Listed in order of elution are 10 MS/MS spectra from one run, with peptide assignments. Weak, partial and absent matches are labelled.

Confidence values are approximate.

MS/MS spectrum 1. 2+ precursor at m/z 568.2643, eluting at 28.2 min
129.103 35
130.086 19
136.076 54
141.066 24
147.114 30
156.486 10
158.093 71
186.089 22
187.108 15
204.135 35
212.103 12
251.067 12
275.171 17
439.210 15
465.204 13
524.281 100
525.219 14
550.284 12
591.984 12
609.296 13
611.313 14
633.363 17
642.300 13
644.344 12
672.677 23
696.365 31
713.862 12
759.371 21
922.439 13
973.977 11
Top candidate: no confident match

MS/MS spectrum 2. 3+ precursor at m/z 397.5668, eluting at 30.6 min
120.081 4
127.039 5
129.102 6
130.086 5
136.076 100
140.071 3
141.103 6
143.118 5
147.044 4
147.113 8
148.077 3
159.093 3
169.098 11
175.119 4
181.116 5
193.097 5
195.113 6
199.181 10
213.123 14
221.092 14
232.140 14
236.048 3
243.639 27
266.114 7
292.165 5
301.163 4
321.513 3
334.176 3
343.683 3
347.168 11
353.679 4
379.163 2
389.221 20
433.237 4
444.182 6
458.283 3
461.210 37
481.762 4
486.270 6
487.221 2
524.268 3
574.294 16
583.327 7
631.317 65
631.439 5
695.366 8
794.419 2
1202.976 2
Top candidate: no confident match

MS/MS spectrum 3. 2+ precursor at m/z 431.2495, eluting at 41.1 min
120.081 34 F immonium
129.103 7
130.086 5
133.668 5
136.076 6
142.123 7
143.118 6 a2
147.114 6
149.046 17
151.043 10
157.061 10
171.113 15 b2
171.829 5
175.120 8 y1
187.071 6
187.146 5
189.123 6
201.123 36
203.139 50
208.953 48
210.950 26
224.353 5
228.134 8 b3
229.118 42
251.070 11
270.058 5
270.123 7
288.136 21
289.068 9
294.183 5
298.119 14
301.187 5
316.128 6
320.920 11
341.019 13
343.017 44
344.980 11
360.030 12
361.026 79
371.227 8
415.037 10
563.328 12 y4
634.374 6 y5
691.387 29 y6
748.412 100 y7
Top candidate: IGGAFLQR
Est. probability: 80%

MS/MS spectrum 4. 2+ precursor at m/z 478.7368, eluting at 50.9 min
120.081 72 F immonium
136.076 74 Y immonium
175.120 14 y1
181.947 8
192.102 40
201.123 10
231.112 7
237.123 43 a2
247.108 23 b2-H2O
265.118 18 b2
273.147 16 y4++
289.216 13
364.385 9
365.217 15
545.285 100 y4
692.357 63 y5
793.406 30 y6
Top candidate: YTFPLC(cam)R
Est. probability: 80%

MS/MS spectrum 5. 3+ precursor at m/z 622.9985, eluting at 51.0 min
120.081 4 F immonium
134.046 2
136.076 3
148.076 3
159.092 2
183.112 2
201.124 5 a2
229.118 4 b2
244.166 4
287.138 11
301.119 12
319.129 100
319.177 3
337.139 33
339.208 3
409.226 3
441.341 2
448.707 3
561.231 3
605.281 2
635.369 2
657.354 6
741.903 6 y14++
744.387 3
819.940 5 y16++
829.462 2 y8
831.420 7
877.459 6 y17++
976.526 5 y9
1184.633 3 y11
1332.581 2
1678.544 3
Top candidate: IDGVGLQAHFTVGQTPAR
Est. probability: 90%
Mods: none | Chemical formula: C82H131N25O25 | Share of listed intensity explained: 16% | Cleavages seen: 6 of 17 | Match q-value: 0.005 | Protein match: Beta-xylanase (AO090103000326, Q2TYA7) | Location: 221-238

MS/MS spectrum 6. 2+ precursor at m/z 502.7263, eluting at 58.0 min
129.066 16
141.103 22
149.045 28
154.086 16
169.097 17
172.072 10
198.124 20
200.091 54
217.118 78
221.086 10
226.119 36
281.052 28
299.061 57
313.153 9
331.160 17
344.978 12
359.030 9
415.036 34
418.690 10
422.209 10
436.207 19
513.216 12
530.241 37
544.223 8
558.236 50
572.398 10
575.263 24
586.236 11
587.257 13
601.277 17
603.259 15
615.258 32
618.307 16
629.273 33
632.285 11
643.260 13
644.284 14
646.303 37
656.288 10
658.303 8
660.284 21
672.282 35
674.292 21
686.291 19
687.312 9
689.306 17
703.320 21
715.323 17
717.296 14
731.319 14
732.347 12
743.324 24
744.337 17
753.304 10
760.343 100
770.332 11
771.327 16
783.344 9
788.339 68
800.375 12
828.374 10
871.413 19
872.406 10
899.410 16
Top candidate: unknown

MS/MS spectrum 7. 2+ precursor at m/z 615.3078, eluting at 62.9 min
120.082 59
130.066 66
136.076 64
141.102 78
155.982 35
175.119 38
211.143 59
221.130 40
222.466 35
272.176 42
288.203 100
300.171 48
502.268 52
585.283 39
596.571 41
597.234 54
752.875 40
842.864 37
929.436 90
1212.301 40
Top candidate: no reliable match

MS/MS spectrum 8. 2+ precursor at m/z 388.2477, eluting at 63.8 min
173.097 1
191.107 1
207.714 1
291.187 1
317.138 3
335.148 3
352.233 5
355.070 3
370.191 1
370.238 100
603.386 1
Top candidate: unidentified

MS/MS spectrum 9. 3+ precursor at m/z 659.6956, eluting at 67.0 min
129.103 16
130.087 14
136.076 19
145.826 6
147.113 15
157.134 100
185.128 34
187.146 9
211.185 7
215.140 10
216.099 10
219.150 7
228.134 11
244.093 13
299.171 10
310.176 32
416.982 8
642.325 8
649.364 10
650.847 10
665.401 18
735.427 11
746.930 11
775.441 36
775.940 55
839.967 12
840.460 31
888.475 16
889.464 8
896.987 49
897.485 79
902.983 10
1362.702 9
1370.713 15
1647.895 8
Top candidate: no confident match

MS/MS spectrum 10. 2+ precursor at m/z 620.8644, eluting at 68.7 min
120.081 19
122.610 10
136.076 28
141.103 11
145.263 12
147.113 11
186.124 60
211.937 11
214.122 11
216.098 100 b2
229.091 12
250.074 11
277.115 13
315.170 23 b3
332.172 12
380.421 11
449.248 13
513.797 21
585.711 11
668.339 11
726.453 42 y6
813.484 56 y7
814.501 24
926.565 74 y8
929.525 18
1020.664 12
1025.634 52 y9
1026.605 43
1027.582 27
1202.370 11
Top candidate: SQVLSPLEVLR
Est. probability: 90%
Mods: none | Chemical formula: C55H97N15O17 | Share of listed intensity explained: 45% | Cleavages seen: 4 of 10 | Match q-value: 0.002 | Protein match: DNA, SC001 (AO090001000184, Q2UNY3) | Location: 359-369

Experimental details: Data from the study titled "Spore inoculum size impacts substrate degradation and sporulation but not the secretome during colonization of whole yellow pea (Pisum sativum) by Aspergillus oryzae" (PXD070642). Species listed for the study: Lathyrus oleraceus and Aspergillus oryzae RIB40. Recorded for this sample: material: aqueous extract of colonized pea; time: 7 days; medium: whole yellow pea (solid-state fermentation). The sample was digested using trypsin. Data were collected on Orbitrap Exploris 480.